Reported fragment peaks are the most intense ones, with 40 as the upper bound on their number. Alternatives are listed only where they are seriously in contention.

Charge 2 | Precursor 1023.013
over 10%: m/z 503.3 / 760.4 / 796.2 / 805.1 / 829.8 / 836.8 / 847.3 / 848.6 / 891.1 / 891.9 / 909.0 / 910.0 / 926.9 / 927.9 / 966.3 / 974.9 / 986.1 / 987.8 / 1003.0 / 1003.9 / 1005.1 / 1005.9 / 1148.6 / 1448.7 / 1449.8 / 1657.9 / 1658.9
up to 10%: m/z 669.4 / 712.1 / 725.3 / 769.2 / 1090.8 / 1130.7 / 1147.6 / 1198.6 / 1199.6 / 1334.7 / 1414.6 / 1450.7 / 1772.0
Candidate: ILEQIDE[Carbamidomethyl]NWSKEDLQK (confidence 40%) or ILEQID[Carbamidomethyl]ENWSKEDLQK (confidence 30%) or anything else (confidence 30%)
Assignments (best match): 910.0 is y14++ | 966.3 is y15++ | 847.3 is y7 | 1449.8 is y11 13C | 760.4 is y6 | 1448.7 is y11 | 1657.9 is b13 | 1658.9 is b13 13C | 503.3 is y4 | 1198.6 is b9 | 1147.6 is y9 | 725.3 is y11++ | 1199.6 is b9 13C | 1130.7 is y9-NH3

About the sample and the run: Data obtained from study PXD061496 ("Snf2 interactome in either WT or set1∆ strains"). Organism: Saccharomyces cerevisiae. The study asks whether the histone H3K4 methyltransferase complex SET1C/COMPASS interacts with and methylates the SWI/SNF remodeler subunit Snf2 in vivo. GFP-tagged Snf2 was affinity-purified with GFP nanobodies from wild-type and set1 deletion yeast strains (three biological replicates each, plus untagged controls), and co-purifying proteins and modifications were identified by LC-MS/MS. Conditions of this sample: material: Snf2-GFP affinity purification; extract: GFP nanobody pull-down, in-gel trypsin digest. The proteins were cleaved with trypsin. Measurements were performed with Orbitrap Fusion as the instrument. Fragment masses are of low resolution, good to about 0.5 m/z.